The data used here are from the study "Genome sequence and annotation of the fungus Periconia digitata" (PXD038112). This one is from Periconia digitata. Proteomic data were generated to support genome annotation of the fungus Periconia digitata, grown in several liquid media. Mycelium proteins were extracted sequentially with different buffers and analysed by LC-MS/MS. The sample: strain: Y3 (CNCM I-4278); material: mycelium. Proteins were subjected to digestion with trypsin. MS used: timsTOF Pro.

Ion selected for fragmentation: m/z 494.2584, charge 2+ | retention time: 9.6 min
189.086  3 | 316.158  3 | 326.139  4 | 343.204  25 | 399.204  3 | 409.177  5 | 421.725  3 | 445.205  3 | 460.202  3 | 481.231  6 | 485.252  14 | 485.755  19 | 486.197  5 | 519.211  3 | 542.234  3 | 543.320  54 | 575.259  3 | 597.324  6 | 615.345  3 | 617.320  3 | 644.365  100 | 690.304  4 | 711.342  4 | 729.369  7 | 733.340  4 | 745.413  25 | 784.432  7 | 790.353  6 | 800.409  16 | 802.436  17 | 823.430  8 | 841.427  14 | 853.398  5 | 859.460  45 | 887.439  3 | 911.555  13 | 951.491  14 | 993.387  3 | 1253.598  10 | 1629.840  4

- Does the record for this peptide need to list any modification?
  Negative.

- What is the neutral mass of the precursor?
  The neutral mass is 986.502 Da, from (m/z − 1.00728) × 2.

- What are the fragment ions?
  - 189.09: int. TS
- 326.14: b5-H2O
- 343.20: y3
- 421.73: y9-NH3 2+
- 445.21: b6
- 485.25: precursor-H2O 2+
- 485.76: precursor-NH3 2+
- 543.32: y5
- 644.37: y6
- 745.41: y7
- 784.43: y8-H2O
- 802.44: y8
- 859.46: y9

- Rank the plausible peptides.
  - GAGGTTSIPAR (99%)

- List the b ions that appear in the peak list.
  b6.